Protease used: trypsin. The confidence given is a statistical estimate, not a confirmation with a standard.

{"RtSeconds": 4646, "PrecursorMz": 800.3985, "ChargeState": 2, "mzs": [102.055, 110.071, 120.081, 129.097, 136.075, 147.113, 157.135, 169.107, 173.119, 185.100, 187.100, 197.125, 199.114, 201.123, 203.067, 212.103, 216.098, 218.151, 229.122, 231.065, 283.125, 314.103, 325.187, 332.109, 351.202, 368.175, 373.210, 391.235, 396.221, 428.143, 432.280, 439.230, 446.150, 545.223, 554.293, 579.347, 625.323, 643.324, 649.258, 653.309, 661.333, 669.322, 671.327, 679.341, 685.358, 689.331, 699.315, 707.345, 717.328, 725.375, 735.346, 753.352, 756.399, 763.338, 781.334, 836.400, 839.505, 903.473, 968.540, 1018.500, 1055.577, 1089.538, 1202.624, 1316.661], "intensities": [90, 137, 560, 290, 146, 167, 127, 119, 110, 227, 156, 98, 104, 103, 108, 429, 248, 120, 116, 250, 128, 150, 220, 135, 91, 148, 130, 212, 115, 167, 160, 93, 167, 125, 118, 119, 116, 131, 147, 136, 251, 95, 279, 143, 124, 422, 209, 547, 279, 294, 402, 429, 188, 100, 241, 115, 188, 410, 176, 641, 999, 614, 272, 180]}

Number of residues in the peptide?
The peptide has 14 residues.

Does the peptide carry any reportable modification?
No, none.

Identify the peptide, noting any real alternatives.
DDTNVSEIFFTLAK
Chance of being right: 0.99

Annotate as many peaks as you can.
mz,ion
102.06,immonium E
120.08,immonium F
147.11,y1
201.12,y2-NH3
203.07,a2
218.15,y2
231.07,b2
314.10,b3-H2O
332.11,b3
428.14,b4-H2O
432.28,y4
446.15,b4
545.22,b5
579.35,y5
685.36,y12++
839.51,y7
968.54,y8
1055.58,y9

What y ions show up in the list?
y1, y2, y4, y5, y7, y8, y9 and y12.

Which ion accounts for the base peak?
The m/z 1055.577 peak is y9, meaning the last 9 residues (SEIFFTLAK), charge 1+.

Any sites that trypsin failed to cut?
It has none.

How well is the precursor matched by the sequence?
The calculated m/z equals 800.3987; accordingly, the error equals -0.2 ppm.